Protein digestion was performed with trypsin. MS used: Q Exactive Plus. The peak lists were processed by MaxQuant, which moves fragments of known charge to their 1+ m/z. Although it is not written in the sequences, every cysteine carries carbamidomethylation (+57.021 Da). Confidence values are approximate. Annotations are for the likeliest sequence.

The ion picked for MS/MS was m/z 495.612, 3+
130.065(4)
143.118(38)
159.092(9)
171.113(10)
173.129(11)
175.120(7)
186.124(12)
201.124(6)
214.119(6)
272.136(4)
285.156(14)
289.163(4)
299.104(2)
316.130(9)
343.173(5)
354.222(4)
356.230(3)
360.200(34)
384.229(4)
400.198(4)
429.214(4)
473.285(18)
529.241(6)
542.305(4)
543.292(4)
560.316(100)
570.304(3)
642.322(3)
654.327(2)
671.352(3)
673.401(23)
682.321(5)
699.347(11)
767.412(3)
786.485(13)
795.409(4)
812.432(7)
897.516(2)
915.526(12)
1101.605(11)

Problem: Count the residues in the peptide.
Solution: It contains 13 residues.

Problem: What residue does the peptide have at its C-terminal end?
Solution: R, arginine.

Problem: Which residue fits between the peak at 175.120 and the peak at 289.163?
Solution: The gap amounts to 114.043; the matching residue is asparagine (N) at residue mass 114.043.

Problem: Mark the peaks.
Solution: 175.120 [y1 +R]; 289.163 [y2 +N]; 360.200 [y3 +A]; 473.285 [y4 +L]; 560.316 [y5 +S]; 673.401 [y6 +I]; 786.485 [y7 +L]; 915.526 [y8 +E]; 1101.605 [y9 +W]; 171.113 [b2 +GI]; 285.156 [b3 +N]; 384.229 [b4 +V]; 570.304 [b5 +W]; 699.347 [b6 +E]; 812.432 [b7 +L]; 272.136 [y2-NH3]; 343.173 [y3-NH3]; 542.305 [y5-H2O]; 543.292 [y5-NH3]; 897.516 [y8-H2O]; 682.321 [b6-NH3]; 795.409 [b7-NH3]; 143.118 [a2]; 356.230 [a4]; 671.352 [a6]; 173.129 [int IS-CO]; 186.124 [int NV-CO]; 201.124 [int IS]; 214.119 [int NV]; 316.130 [int WE]; 400.198 [int NVW]; 429.214 [int WEL]; 529.241 [int NVWE]; 159.092 [immonium W]

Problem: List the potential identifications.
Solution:
1. GINVWELISLANR: 99%